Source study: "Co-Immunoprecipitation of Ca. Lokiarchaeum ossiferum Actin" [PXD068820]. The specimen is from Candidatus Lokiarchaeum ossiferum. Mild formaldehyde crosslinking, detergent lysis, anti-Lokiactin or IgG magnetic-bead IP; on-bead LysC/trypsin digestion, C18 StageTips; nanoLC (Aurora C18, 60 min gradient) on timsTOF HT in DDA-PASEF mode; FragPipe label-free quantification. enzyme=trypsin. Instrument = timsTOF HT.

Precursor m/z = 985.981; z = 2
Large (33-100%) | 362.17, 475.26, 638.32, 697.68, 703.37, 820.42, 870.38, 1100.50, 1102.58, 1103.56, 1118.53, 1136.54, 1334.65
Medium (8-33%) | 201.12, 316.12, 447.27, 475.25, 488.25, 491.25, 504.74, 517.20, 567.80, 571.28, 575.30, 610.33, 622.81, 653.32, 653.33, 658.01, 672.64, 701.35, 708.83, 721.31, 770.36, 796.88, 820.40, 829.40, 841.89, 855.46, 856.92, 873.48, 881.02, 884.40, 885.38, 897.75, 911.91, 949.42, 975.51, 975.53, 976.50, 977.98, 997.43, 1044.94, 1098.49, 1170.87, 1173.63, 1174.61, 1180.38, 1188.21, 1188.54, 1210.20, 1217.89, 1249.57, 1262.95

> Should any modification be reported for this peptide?
Yes. Mods: carbamidomethylation on C6.

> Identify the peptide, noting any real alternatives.
VFDLYC(+57.02)AQTGIQEDIAK
Chance of being right: 0.99

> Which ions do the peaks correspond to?
y2-NH3 201.12; b3 362.17; b4 475.26; y5 575.30; a5 610.33; b5 638.32; y6 703.37; y14-NH3^2 796.88; y8-H2O 855.46; y8 873.48; b8 997.43; b9 1098.49; y10 1102.58; y11 1173.63